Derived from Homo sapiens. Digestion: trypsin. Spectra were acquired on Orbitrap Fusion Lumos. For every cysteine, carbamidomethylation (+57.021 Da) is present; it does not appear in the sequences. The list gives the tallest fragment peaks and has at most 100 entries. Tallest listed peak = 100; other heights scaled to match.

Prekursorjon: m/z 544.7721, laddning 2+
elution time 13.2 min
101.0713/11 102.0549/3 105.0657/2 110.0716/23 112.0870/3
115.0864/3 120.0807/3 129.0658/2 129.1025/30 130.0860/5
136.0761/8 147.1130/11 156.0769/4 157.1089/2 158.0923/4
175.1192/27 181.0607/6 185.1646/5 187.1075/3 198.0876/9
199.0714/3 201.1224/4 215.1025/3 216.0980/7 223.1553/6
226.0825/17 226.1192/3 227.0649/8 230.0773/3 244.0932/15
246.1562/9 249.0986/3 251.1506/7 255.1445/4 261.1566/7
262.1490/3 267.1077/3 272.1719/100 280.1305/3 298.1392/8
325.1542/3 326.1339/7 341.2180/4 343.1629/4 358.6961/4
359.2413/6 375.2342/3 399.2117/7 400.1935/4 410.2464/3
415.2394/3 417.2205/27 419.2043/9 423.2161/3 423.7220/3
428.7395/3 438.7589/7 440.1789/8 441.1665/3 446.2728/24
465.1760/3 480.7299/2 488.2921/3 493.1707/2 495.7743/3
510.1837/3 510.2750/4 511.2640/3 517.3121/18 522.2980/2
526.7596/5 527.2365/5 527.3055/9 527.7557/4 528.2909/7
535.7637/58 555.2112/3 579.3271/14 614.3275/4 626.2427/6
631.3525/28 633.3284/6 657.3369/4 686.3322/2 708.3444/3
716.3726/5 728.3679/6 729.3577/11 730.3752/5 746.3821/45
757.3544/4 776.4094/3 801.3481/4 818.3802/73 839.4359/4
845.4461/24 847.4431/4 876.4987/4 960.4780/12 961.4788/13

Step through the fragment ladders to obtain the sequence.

For precursor m/z 544.7721 and charge 2+: neutral mass 1087.530 Da.

Stepping through the y ions from the C-terminus, beginning from water plus a proton (19.018):
y1 175.1192: +156.1014 = R
y2 246.1562: +71.0370 = A
y3 359.2413: +113.0851 = L/I
y4 446.2728: +87.0315 = S
y5 517.3121: +71.0393 = A
y6 631.3525: +114.0404 = N
y7 746.3821: +115.0296 = D
y8 845.4461: +99.0640 = V
y9 960.4780: +115.0319 = D
Mass difference, last y ion to MH+: 128.06 = Q

b series read N-terminus first; origin at a proton (1.007):
b2 244.0932: +243.0859 = possibly D + Q, or E + N, or G + W
b3 343.1629: +99.0697 = V

Record: peptide QDVDNASLAR, matched; mass 1087.526 Da, calculated. Note that the steps do not separate L from I.

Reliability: almost certain
Ion assignments:
y1: 175.1192
y2: 246.1562
y3: 359.2413
y4: 446.2728
y5: 517.3121
y6: 631.3525
y7: 746.3821
y8: 845.4461
y9: 960.4780
b2: 244.0932
b3: 343.1629
y1-H2O: 157.1089
y1-NH3: 158.0923
y6-NH3: 614.3275
y7-H2O: 728.3679
y7-NH3: 729.3577
b2-H2O: 226.0825
b2-NH3: 227.0649
b3-H2O: 325.1542
b3-NH3: 326.1339
b4-H2O: 440.1789
b4-NH3: 441.1665
b5-NH3: 555.2112
b6-NH3: 626.2427
a1: 101.0713
a2: 216.0980
precursor-H2O++: 535.7637
Imm-R-NH3: 112.0870
y9 13C: 961.4788